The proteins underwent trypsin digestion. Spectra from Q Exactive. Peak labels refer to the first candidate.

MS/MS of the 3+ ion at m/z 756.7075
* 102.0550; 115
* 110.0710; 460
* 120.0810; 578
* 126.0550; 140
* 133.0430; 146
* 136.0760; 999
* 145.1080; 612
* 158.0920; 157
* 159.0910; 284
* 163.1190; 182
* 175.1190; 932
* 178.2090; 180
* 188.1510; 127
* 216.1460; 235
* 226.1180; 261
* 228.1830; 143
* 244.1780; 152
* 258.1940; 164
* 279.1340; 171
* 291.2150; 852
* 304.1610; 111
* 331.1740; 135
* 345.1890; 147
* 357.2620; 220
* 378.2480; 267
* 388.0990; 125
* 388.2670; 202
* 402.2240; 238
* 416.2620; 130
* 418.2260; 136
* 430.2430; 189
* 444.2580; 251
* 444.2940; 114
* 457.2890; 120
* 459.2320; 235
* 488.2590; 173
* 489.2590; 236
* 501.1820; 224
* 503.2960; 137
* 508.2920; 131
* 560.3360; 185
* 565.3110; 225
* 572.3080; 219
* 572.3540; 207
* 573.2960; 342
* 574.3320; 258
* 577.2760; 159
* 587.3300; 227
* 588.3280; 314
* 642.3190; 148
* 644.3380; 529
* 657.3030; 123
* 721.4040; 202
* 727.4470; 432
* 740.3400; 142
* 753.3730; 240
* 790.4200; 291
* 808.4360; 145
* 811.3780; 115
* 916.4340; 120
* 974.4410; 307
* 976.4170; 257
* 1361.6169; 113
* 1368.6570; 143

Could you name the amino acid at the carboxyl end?
Arginine (R)

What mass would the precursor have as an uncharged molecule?
Take the m/z, subtract 1.00728, multiply what remains by 3, and you get 2267.101 Da.

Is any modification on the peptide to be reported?
Yes, the following: an iTRAQ 4-plex tag on the N-terminus.

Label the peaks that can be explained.
175.12 is y_1 +R; 577.28 is y_5; 740.34 is y_6 +Y; 811.38 is y_7 +A; 974.44 is y_8 +Y; 1361.62 is y_13; 258.19 is b_1 +[iTRAQ4plex]-I; 503.30 is b_4 +SGT; 574.33 is b_5 +A; 721.40 is b_6 +F; 808.44 is b_7 +S; 158.09 is y_1-17; 790.42 is b_7-18; 120.08 is imm F; 136.08 is imm Y; 145.11 is whole tag

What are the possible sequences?
[iTRAQ4plex]-ISGTAFSVGSGSVYAYGVMDR, very strong, 99%

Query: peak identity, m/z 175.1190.
The signal at m/z 175.1190 is annotated y_1: the last residue (R), charge 1+.